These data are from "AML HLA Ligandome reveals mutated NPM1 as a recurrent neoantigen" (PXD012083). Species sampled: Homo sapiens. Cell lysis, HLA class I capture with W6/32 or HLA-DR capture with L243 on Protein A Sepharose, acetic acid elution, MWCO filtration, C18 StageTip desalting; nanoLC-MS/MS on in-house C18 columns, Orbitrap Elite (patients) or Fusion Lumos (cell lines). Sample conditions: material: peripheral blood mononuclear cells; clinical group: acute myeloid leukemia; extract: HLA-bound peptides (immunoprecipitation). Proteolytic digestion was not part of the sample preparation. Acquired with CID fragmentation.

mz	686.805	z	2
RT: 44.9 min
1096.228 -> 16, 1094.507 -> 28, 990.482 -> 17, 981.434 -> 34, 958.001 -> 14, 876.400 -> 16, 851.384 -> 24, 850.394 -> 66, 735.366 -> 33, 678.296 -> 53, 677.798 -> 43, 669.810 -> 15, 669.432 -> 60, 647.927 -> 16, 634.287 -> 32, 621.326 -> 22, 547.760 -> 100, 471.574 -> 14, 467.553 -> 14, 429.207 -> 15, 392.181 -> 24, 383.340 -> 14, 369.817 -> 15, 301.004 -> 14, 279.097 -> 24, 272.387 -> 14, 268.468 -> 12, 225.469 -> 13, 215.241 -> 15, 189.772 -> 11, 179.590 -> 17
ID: YDLMDNKDKGSS - high
PTMs: none | Elemental formula: C56H89N15O23S | Monoisotopic mass: 1371.5976 Da | Matched intensity: 57% | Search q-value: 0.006
Fragment matches:
279.097,b2
392.181,b3
547.760,y10++
621.326,y6
634.287,b11++
677.798,precursor-H2O++
678.296,precursor-NH3++
735.366,y7
850.394,y8
981.434,y9
1094.507,y10